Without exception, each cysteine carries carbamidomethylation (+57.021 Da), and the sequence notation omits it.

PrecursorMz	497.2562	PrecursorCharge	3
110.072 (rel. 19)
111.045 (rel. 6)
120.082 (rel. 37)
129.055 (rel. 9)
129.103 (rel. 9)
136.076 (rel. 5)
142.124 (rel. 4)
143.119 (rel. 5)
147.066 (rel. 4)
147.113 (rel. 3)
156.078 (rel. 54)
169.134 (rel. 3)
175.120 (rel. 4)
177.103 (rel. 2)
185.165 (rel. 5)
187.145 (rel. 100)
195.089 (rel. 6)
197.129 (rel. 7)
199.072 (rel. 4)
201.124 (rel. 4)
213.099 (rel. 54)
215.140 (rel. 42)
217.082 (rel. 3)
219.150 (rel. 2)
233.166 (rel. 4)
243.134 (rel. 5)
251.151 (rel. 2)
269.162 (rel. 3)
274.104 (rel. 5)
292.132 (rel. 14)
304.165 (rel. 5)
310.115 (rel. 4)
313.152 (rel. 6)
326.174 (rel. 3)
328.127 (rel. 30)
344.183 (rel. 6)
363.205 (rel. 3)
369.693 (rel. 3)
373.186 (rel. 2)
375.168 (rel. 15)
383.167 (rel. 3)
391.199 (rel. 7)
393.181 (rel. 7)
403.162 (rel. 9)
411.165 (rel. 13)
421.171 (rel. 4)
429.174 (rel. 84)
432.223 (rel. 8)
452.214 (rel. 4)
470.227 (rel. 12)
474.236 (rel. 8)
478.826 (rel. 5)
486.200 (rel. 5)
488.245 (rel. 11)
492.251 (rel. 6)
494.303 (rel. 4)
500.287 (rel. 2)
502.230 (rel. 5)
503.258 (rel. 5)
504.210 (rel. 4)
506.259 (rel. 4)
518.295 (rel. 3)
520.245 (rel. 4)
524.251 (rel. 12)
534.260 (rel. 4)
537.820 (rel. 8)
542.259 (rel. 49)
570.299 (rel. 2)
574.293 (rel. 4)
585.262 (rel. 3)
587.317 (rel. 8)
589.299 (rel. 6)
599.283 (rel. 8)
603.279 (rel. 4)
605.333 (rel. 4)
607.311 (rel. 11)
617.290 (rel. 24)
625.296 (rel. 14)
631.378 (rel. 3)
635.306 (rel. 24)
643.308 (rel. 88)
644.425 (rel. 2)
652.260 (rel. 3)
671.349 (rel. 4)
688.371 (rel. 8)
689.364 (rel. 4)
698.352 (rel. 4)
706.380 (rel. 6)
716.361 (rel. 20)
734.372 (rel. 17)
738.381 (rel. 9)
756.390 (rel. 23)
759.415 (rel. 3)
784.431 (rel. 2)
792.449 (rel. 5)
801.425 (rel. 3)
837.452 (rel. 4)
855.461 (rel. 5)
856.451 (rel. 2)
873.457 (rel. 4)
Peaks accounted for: 156.078 = y1; 213.099 = y2; 328.127 = y3; 429.174 = y4; 542.259 = y5; 643.308 = y6; 756.390 = y7; 855.461 = y8; 215.140 = b2; 344.183 = b3; 635.306 = b6; 734.372 = b7; 195.089 = y2-H2O; 310.115 = y3-H2O; 411.165 = y4-H2O; 524.251 = y5-H2O; 625.296 = y6-H2O; 313.152 = y6-H2O 2+; 738.381 = y7-H2O; 369.693 = y7-H2O 2+; 837.452 = y8-H2O; 197.129 = b2-H2O; 326.174 = b3-H2O; 470.227 = b5-H2O; 617.290 = b6-H2O; 716.361 = b7-H2O; 187.145 = a2; 607.311 = a6; 706.380 = a7; 199.072 = internal-ES-H2O; 217.082 = internal-ES; 243.134 = internal-LE; 274.104 = internal-ESG; 292.132 = internal-SGF; 304.165 = internal-GFV; 391.199 = internal-SGFV; 421.171 = internal-ESGF; 110.072 = immonium H; 120.082 = immonium F
Ranked matches:
#1 TLESGFVITLTDGH (0.99)
Formula: C66H104N16O23
Bond coverage: 10 of 13

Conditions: The biological source of the sample is Homo sapiens. Fragmentation was done with HCD.